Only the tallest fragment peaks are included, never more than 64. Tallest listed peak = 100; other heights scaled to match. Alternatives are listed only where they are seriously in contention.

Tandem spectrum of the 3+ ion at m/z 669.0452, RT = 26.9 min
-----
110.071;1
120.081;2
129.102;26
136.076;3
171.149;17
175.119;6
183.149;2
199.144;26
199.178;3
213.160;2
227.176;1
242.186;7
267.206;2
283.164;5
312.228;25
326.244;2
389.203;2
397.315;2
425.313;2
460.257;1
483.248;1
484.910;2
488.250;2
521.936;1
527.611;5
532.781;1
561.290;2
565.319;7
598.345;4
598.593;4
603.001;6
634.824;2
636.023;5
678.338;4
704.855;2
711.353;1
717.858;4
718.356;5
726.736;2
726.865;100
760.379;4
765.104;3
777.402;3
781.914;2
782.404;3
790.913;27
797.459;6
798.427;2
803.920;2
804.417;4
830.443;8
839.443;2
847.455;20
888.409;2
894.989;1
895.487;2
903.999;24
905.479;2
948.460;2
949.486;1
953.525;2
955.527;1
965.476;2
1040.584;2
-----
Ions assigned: 175.119 -> y1 +R; 565.319 -> y4 +AYR; 283.164 -> y4 2+; 777.402 -> y6 +PD; 389.203 -> y6 2+; 965.476 -> y8 +ST; 483.248 -> y8 2+; 532.781 -> y9 2+ +V; 561.290 -> y10 2+ +G; 634.824 -> y11 2+ +F; 678.338 -> y12 2+ +S; 726.865 -> y13 2+ +P; 790.913 -> y14 2+ +K; 847.455 -> y15 2+ +L; 903.999 -> y16 2+ +L; 603.001 -> y16 3+; 953.525 -> y17 2+ +V; 636.023 -> y17 3+; 199.144 -> b2 +VV; 312.228 -> b3 +L; 425.313 -> b4 +L; 760.379 -> y6-NH3; 948.460 -> y8-NH3; 717.858 -> y13-H2O 2+; 718.356 -> y13-NH3 2+; 781.914 -> y14-H2O 2+; 782.404 -> y14-NH3 2+; 894.989 -> y16-H2O 2+; 895.487 -> y16-NH3 2+; 171.149 -> a2; 397.315 -> a4; 213.160 -> int(VL); 227.176 -> int(LL); 242.186 -> int(LK); 326.244 -> int(VLL); 460.257 -> int(KPSF); 488.250 -> int(PSFGV); 120.081 -> imm(F); 136.076 -> imm(Y)
Assignment: VVLLKPSFGVSTPDAYRR, 0.99
Modified residues: none; Cleavages seen: 13 of 17; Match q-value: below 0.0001; From protein: 4-diphosphocytidyl-2-C-methyl-D-erythritol kinase (ispE, B2URD5); Location: 165-182; Protein's organism: Akkermansia muciniphila; Observed mass: 2004.114 Da; Order not fixed by the main ion series: S11-T12, P13-D14, A15-R17

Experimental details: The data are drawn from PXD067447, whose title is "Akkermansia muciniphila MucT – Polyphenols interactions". Sampled organism(s): Akkermansia muciniphila ATCC BAA-835. Conditions of this sample: strain: MucT (ATCC BAA-835); material: cells; medium: basal medium; treatment: vehicle control; time: 21 h. The proteins had been digested by trypsin. Instrument: Orbitrap Exploris 480, HCD.